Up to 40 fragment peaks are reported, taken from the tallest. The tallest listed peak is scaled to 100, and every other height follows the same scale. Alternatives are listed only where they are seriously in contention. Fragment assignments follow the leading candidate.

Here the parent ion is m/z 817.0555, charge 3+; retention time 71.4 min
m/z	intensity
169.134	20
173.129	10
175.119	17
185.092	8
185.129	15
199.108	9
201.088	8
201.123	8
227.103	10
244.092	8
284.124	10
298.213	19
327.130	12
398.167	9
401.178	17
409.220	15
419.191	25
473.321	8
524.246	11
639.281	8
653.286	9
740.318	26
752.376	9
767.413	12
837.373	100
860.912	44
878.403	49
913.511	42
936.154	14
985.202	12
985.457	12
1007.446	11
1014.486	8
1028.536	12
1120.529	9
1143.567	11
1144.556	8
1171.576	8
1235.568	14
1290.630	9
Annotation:
* 175.119 = y(1) +R
* 473.321 = y(4) +AKV
* 913.511 = y(8)
* 1028.536 = y(9) +D
* 1143.567 = y(10) +D
* 1290.630 = y(11) +F
* 860.912 = y(15)++
* 244.092 = b(2) +EN
* 327.130 = b(3)-H2O
* 398.167 = b(4)-H2O
* 284.124 = internal PEG
Sequence: ENTAEALPEGFFDDPEVDAKVR - very likely, 90%
Chemical formula: C107H161N27O39
Calculated monoisotopic mass: 2448.1445 Da
Share of listed intensity explained: 27%
Cleavages seen: 8 of 21
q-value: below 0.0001
Order not fixed by the main ion series: E1-N2, T3-L7, P8-F11, P15-D18, A19-V21

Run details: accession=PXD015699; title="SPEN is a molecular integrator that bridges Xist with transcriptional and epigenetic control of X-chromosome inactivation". The sample comes from Mus musculus. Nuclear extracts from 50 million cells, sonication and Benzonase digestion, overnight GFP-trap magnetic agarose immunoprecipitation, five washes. Recorded for this sample: material: nuclear extract; extract: GFP-trap immunoprecipitate. Proteins were digested with trypsin. The instrument in this experiment was Q Exactive HF-X; ions were fragmented by HCD.